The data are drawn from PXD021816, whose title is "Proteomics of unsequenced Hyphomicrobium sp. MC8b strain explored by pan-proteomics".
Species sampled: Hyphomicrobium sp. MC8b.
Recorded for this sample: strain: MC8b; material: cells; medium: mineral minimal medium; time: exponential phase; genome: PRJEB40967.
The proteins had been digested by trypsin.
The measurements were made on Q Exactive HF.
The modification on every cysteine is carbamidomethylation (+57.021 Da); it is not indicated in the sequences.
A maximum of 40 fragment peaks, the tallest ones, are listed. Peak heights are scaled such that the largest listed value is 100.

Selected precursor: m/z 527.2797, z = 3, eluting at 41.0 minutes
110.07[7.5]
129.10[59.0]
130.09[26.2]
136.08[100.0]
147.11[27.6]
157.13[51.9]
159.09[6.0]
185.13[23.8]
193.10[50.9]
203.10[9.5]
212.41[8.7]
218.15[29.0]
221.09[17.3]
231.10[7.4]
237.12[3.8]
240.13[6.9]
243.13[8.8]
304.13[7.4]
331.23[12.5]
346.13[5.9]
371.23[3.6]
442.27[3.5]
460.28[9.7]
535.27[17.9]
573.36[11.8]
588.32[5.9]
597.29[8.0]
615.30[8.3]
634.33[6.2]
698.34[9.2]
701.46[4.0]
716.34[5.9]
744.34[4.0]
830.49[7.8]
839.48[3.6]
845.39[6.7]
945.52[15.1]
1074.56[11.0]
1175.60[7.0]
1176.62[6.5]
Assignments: 147.11 y(1) +K, 218.15 y(2) +A, 331.23 y(3) +I, 460.28 y(4) +E, 573.36 y(5) +L, 701.46 y(6) +K, 830.49 y(7) +E, 945.52 y(8) +D, 1074.56 y(9) +E, 1175.60 y(10) +T, 588.32 y(10)++, 698.34 y(12)++ +GY, 185.13 b(2) +LA, 129.10 y(1)-H2O, 130.09 y(1)-NH3, 442.27 y(4)-H2O, 157.13 a(2), 193.10 int(GY-CO), 203.10 int(TE-CO), 221.09 int(GY), 231.10 int(TE), 243.13 int(LE), 346.13 int(TED), 371.23 int(EKL), 136.08 Imm-Y
Peptide: LAGYTEDEKLEIAK, firm
Calculated monoisotopic mass: 1578.8141 Da | Bonds covered: 11 of 13 | Measured neutral mass: 1578.817 Da